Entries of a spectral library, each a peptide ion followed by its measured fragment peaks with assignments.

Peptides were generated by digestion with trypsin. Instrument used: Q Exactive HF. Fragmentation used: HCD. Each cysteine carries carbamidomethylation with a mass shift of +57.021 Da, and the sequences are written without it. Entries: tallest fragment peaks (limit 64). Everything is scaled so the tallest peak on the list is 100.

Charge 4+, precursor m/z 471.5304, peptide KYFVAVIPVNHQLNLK
169.134 36 int PV-CO
183.149 13 int IP-CO
197.130 10 int PV
198.300 7
210.081 19
211.144 9 int IP
224.885 7
225.707 7
225.898 21
228.136 8 int LN
232.062 18
266.038 11
329.086 9
354.873 28 y9 3+
402.214 8
433.748 14 y7 2+
439.231 9 b3
523.293 10 y9-NH3 2+
531.807 100 y9 2+
538.304 17 b4
609.341 31 b5
633.347 19
680.410 13 a6
708.415 49 b6
709.409 20
731.414 9
742.397 13
743.387 12
749.939 10
752.434 13 y6
866.485 18 y7
916.500 11
965.551 11 y8
Probability: 99%

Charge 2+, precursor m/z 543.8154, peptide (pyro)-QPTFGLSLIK
120.081 67 F immonium
129.102 19 y1-H2O
130.087 21 y1-NH3
133.086 7
147.113 31 y1
181.098 13 a2
200.139 8
201.126 6 int LS
209.093 36 b2
221.129 49
225.899 13
244.136 6
258.145 10 int GLS
260.197 19 y2
306.145 10 int TFG
310.140 19 b3
353.221 8
371.229 13 int GLSL
411.204 10
429.211 15
457.210 10 b4
460.316 32 y4
514.232 24 b5
524.881 50
526.877 30
535.846 8
560.904 11
573.403 12 y5
630.420 100 y6
777.491 36 y7
878.534 20 y8
Probability: 99%

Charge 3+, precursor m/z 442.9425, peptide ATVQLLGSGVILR
145.062 5 int GS
145.097 22 a2
147.114 6
155.083 6 b2-H2O
157.097 7 int GV
173.092 12 b2
173.128 18 int TV-CO
175.119 32 y1
184.072 5
185.165 6
199.182 13 int LL-CO
201.123 5 int TV
201.148 9 y3 2+
214.157 5 int QL-CO
225.919 9
227.176 5 int LL
228.135 34 int VQ
239.094 5
242.149 8 int QL
250.682 5 y4 2+
254.151 15 b3-H2O
271.179 7 y2-NH3
273.157 6
288.204 32 y2
322.705 6 y6 2+
329.183 11 int TVQ
341.218 11 int VQL
342.214 13 y7-H2O 2+
396.226 6
400.220 22 b4
401.288 99 y3
440.845 7
441.263 8
453.272 5
478.265 8
485.308 9 a5
495.293 14 b5-H2O
496.284 6
496.838 7
500.355 19 y4
510.319 10
513.301 19 b5
519.328 8 y10-H2O 2+
526.349 7
546.337 5
547.346 6
549.345 6
554.343 18
557.377 56 y5
562.302 7
566.351 8
626.393 6 b6
643.397 7
644.409 35 y6
645.404 19
661.367 9
667.427 5
679.324 5
683.420 27
701.431 100 y7
796.501 10 y8-H2O
814.515 14 y8
927.609 9 y9
928.595 6
Probability: 99%

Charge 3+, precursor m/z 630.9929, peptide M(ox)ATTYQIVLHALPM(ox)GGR
155.082 33 b2-CH4SO
185.092 7
191.085 100 a2
219.081 89 b2
225.904 8
232.062 16
256.130 12 b3-CH4SO
292.131 25 a3
320.127 12 b3
322.188 7 int LHA
341.217 7 int QIV
393.176 14 int TYQ
395.720 9 y8-CH4SO 2+
405.216 11 int YQI
427.721 29 y8 2+
469.252 40 y5-CH4SO
484.262 9 y9 2+
484.765 10 y9 2+ 13C
494.226 12 int TTYQ
505.279 8
506.261 9 int TYQI
533.253 69 y5
533.796 13 y10 2+
534.246 19
555.805 10
582.336 25 y6-CH4SO
585.313 8
590.339 16 y11 2+
591.332 10
603.654 12
609.661 14 prec-CH4SO 3+
609.994 20 prec-CH4SO 3+ 13C
624.991 7 prec-H2O 3+
645.365 8
645.855 10 y12-NH3 2+
646.339 43 y6
653.375 39 y7-CH4SO
693.358 7
703.902 9 y13-CH4SO 2+
717.374 62 y7
735.899 20 y13 2+
754.426 20 y14-CH4SO 2+
755.439 11
761.379 9
786.425 28 y14 2+
790.436 43 y8-CH4SO
796.434 8
804.954 19 y15-CH4SO 2+
805.946 11
827.939 7 y15-H2O 2+
836.949 35 y15 2+
845.461 7
854.433 61 y8
860.460 8 b8-CH4SO
872.469 11 y16 2+
877.462 7
877.965 10
903.521 32 y9-CH4SO
926.520 8
967.519 42 y9
1002.593 22 y10-CH4SO
1066.588 27 y10
1115.669 8 y11-CH4SO
1179.663 7 y11
Probability: 99%